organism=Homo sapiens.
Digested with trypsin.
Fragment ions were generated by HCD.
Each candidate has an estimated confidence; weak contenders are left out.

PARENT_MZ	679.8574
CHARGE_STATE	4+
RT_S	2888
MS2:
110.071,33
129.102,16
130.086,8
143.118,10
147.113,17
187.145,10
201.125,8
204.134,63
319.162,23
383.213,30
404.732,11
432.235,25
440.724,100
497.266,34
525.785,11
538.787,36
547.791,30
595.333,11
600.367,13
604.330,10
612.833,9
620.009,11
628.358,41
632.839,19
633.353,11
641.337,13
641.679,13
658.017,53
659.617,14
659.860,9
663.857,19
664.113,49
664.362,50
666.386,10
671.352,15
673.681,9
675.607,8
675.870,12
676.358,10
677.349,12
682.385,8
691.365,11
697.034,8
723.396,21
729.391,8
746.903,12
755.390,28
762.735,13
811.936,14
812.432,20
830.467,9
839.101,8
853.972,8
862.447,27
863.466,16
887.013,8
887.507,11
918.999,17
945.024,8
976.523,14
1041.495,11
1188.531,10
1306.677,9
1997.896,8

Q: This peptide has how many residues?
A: It has 24 residues.

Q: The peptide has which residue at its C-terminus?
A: Lysine, symbol K.

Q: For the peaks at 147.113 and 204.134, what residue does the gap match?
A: Delta = 57.021; match: glycine (G) (residue mass 57.021).

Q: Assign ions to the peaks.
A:
440.724 → b7²⁺
204.134 → y2
628.358 → b5
538.787 → b9-H2O²⁺
497.266 → b8²⁺
110.071 → H immonium
383.213 → b6²⁺
547.791 → b9²⁺
755.390 → y14²⁺
862.447 → y16²⁺
432.235 → b3
319.162 → y3
723.396 → y14-CH4SO²⁺
812.432 → y15²⁺+i
632.839 → b11²⁺
918.999 → y17²⁺
147.113 → y1
129.102 → y1-H2O
811.936 → y15²⁺
976.523 → y18²⁺
600.367 → a5
677.349 → y12²⁺
746.903 → b13²⁺
595.333 → b10-H2O²⁺
604.330 → b10²⁺
612.833 → y11²⁺
675.607 → parent-NH3⁴⁺
682.385 → b12²⁺
130.086 → y1-NH3
697.034 → y19³⁺

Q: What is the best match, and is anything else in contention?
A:
- RFQPVHDLTIGVEFGARM[Oxidation]ITIDGK: 0.99

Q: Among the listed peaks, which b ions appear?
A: b3, b5, b6, b7, b8, b9, b10, b11, b12 and b13.

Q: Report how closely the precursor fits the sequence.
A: Expected m/z 679.8614; deviation -5.9 ppm.

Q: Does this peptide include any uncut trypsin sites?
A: 2 left uncut: after R1 and R17.